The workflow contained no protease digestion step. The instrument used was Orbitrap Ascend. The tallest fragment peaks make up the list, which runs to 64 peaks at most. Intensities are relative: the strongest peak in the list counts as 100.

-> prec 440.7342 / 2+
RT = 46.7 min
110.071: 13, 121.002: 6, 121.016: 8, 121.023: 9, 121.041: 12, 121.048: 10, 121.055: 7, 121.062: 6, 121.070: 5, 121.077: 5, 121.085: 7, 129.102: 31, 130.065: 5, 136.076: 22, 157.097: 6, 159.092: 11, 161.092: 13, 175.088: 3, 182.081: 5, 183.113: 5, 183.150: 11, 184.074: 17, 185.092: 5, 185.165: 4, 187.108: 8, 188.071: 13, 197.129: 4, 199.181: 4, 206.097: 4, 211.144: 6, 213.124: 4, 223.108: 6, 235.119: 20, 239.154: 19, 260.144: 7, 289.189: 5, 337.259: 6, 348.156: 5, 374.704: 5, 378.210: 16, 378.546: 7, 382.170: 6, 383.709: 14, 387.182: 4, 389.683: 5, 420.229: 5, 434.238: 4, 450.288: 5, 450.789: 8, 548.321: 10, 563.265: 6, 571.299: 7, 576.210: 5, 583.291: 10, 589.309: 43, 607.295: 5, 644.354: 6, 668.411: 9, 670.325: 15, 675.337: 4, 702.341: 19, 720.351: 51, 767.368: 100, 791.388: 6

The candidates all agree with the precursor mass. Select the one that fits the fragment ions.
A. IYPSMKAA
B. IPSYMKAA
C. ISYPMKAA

The answer is IPSYMKAA, option B.

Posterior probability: 99%
Fragment matches:
161.092	y2
289.189	y3
420.229	y4
583.291	y5
670.325	y6
767.368	y7
211.144	b2
183.150	a2
348.156	int. PSY
607.295	int. PSYMK
136.076	imm Y